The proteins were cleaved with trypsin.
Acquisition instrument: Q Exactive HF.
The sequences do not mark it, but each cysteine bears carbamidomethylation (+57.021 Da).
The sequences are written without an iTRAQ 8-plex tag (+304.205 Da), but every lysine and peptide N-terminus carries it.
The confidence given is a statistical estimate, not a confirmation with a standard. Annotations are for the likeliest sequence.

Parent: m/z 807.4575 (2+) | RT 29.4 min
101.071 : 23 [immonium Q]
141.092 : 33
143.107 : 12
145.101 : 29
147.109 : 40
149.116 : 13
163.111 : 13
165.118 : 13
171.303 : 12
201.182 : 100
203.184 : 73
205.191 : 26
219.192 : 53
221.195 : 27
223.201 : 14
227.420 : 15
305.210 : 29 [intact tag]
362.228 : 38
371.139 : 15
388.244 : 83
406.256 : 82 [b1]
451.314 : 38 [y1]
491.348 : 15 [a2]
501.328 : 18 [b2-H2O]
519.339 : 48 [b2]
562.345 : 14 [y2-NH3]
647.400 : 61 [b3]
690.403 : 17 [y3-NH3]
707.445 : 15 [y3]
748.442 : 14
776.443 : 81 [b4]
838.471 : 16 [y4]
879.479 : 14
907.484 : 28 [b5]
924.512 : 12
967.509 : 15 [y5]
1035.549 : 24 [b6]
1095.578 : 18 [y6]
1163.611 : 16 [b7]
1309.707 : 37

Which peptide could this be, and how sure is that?
TIQEMQQK
Est. probability: 99%

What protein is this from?
Actinin alpha 4 (A0A8C2RD35), residues 240 to 247; number of other genes with the same peptide: 3.